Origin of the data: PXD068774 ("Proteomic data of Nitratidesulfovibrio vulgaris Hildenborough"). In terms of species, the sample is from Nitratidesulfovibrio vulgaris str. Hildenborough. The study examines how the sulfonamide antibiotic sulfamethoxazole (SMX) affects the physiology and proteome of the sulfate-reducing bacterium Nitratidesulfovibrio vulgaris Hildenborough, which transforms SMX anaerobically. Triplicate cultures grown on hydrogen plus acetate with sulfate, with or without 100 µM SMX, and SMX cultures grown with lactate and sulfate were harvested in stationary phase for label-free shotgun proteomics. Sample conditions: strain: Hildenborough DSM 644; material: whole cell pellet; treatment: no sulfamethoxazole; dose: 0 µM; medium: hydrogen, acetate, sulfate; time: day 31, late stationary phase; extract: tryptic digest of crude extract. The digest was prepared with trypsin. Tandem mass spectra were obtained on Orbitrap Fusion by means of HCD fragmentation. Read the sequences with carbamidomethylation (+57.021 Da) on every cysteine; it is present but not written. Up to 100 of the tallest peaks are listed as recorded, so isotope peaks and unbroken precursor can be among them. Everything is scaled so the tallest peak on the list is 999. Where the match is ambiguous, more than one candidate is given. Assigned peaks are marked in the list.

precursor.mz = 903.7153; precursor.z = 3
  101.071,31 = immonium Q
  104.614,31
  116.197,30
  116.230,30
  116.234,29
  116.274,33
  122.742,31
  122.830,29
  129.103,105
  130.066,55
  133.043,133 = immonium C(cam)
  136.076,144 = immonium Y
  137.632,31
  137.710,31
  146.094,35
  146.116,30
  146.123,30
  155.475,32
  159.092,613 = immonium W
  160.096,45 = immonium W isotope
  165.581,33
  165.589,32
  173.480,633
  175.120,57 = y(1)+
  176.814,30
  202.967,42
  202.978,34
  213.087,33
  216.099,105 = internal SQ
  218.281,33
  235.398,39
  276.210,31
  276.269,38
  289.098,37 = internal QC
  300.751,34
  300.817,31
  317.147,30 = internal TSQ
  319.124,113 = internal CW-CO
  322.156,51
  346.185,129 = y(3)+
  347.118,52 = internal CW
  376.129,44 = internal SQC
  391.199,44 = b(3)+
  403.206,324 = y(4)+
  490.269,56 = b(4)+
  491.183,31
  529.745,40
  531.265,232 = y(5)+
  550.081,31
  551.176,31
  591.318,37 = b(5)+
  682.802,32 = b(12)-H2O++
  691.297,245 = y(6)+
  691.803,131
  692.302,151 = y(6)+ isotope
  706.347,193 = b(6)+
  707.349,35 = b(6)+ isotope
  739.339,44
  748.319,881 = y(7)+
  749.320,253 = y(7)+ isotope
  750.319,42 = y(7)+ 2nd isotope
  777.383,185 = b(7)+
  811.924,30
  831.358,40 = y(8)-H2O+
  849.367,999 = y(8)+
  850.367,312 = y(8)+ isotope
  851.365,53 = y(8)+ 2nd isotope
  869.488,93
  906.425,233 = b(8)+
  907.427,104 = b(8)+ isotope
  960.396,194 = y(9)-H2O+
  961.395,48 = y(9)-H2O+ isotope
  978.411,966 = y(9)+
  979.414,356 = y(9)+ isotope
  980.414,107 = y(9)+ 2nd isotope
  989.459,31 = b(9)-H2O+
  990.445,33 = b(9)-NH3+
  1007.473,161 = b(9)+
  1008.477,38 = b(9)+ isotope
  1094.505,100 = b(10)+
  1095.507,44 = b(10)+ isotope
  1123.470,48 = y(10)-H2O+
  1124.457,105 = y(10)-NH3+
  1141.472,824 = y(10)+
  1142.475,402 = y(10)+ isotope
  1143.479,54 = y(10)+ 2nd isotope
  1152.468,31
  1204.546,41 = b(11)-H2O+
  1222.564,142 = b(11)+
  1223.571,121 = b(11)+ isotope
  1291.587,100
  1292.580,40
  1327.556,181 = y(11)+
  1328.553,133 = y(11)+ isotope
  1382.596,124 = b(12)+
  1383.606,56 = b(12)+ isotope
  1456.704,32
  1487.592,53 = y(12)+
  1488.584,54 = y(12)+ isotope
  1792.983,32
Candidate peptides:
1) KFDVTDAETSQCWYETGCQGGNR [99%]
Modified residues: only the fixed ones
Molecular formula: C112H165N33O42S2
Share of listed intensity explained: 82%
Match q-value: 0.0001
Source protein: Adenylylsulphate reductase, beta subunit (aprB, Q72DT3)
Species: Nitratidesulfovibrio vulgaris